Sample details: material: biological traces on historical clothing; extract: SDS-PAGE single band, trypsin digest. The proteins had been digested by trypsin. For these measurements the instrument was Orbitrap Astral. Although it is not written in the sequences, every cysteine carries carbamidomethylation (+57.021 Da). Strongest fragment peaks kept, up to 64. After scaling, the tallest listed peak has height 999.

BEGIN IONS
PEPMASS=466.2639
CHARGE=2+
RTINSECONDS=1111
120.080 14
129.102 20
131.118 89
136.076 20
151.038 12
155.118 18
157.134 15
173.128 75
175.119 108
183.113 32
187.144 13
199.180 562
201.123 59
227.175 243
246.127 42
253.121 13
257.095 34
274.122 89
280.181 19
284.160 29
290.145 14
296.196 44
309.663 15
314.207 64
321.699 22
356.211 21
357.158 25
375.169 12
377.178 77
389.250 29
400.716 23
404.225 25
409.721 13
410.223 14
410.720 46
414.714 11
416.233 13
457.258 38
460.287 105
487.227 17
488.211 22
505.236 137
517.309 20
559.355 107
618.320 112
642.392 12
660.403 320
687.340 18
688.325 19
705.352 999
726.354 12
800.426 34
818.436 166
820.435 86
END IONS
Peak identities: 173.128 = internal-IS-CO; 175.119 = y_1; 183.113 = internal-IS-H2O; 199.180 = a_2; 201.123 = internal-IS; 227.175 = b_2; 253.121 = y_4 2+; 296.196 = b_3-H2O; 309.663 = y_5 2+; 314.207 = b_3; 377.178 = y_3; 400.716 = y_7-H2O 2+; 409.721 = y_7 2+; 457.258 = p-H2O 2+; 487.227 = y_4-H2O; 488.211 = y_4-NH3; 505.236 = y_4; 618.320 = y_5; 687.340 = y_6-H2O; 688.325 = y_6-NH3; 705.352 = y_6; 800.426 = y_7-H2O; 818.436 = y_7
Match: IISIQDSR (confidence 0.95)
Mods: none; Molecular formula: C39H70N12O14; Error: -0.2 ppm; Share of listed intensity explained: 69%; Backbone bonds with an ion: 6 of 7; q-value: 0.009; Precursor neutral mass: 930.513 Da; Order not shown by the fragments: D6-S7